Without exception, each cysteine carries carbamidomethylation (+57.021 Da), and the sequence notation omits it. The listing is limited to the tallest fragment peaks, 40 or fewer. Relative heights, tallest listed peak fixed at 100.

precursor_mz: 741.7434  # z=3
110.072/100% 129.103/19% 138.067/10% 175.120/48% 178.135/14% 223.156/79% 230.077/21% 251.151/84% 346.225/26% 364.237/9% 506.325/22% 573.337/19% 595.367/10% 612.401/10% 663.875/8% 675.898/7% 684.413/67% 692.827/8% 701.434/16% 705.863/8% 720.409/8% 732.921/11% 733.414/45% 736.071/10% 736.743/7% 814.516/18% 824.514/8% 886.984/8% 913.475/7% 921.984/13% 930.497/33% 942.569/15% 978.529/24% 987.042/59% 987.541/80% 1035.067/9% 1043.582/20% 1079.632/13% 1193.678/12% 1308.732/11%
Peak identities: y1 175.120, y5 573.337, y6 701.434, y7 814.516, y8 942.569, y9 1079.632, y10 1193.678, y15 2+ 886.984, y16 2+ 930.497, y17 2+ 987.042, y18 2+ 1043.582, b2 251.151, b3 364.237, y6-NH3 684.413, y16-NH3 2+ 921.984, y17-NH3 2+ 978.529, y18-NH3 2+ 1035.067, b3-H2O 346.225, a2 223.156, precursor-NH3 3+ 736.071, immonium H 110.072, y17 2+ iso1 987.541
Best match: HLISSLQNHNHQLKGEVLR
Estimated confidence: very high, 99%
Formula: C96H159N33O28
Calculated monoisotopic mass: 2222.2032 Da
Precursor error: +2.3 ppm
Bond coverage: 11 of 18
Species: Homo sapiens
Residues whose order the peaks leave open: S5-H9, G15-L18

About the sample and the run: Species sampled: Homo sapiens. Experimental condition: material: cell line; strain: IOSE397. Proteolysis: trypsin. Dissociation method: HCD.